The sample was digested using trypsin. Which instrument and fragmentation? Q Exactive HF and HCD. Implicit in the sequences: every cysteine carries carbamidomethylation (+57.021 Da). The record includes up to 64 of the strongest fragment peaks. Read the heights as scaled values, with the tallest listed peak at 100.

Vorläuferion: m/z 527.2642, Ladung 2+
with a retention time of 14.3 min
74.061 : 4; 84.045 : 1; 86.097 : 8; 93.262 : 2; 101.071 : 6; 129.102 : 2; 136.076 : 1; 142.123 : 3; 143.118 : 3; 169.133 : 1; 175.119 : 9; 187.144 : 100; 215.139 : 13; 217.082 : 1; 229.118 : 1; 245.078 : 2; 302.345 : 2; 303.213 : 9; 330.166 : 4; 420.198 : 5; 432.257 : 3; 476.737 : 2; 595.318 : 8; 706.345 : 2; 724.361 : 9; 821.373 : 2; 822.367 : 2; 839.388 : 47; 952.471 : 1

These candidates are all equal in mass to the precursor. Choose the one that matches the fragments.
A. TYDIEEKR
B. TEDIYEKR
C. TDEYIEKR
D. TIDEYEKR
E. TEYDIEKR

Answer: D
b and y ion matches: 5 for A, 6 for B, 6 for C, 11 for D and 5 for E.

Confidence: 99%
Labelled peaks:
| m/z | ion |
|---|---|
| 175.119 | y1 |
| 303.213 | y2 |
| 432.257 | y3 |
| 595.318 | y4 |
| 724.361 | y5 |
| 839.388 | y6 |
| 420.198 | y6^2 |
| 952.471 | y7 |
| 476.737 | y7^2 |
| 215.139 | b2 |
| 330.166 | b3 |
| 706.345 | y5-H2O |
| 821.373 | y6-H2O |
| 822.367 | y6-NH3 |
| 74.061 | a1 |
| 187.144 | a2 |
| 217.082 | int(DE-CO) |
| 229.118 | int(ID) |
| 245.078 | int(DE) |
| 84.045 | Imm-E-H2O |
| 86.097 | Imm-L/I |
| 136.076 | Imm-Y |